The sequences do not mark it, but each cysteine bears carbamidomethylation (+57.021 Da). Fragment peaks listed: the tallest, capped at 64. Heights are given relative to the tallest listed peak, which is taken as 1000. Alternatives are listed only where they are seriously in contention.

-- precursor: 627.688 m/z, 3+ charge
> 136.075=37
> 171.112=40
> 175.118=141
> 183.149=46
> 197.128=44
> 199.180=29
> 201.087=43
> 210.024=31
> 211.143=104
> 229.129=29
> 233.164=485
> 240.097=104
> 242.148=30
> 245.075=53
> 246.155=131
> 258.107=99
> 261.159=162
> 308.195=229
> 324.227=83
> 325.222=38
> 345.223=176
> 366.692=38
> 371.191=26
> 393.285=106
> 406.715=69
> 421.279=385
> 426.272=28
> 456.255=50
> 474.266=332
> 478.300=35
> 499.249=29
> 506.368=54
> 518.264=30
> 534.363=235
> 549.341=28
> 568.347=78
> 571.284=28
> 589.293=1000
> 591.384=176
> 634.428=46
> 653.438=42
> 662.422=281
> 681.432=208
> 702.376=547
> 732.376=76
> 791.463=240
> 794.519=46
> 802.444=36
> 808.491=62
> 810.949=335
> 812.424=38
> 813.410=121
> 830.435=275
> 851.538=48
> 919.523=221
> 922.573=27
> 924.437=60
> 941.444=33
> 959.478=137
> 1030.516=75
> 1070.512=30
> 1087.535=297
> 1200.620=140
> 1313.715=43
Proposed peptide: FLPPLIIGAEQIDEVAR
Reliability: high
Matched intensity: 81%
Cleavages seen: 13 of 16
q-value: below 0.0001
From protein: L-2,4-diaminobutyrate:2-ketoglutarate 4-aminotransferase, PvdH (pvdH, Q9I168)
Taxon: Pseudomonas aeruginosa
Neutral mass: 1880.042 Da
Order taken from the database: F1-L2, P3-L5
What each peak is:
171.112: int IG
175.118: y1
183.149: int LP-CO
201.087: int AE
211.143: int LP
229.129: y2-NH3
233.164: a2
240.097: int EQ-H2O
242.148: int QI
245.075: int DE
246.155: y2
258.107: int EQ
261.159: b2
308.195: int LPP
324.227: int PLI
345.223: y3
371.191: int EQI
406.715: y7-H2O++
421.279: int LPPL
456.255: y4-H2O
474.266: y4
534.363: int PPLII
568.347: b5
571.284: y5-H2O
589.293: y5
591.384: int PPLIIG
653.438: a6
681.432: b6
702.376: y6
794.519: b7
802.444: y15-NH3++
810.949: y15++
812.424: y7-H2O
813.410: y7-NH3
830.435: y7
851.538: b8
922.573: b9
959.478: y8
1030.516: y9
1070.512: y10-NH3
1087.535: y10
1200.620: y11

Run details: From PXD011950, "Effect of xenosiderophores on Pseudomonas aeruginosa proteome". The analysed material came from Pseudomonas aeruginosa PAO1. Sample details: strain: PAO1; material: cell lysate; medium: iron-starvation medium. Enzymatic digestion was performed using trypsin. Measured on Q Exactive.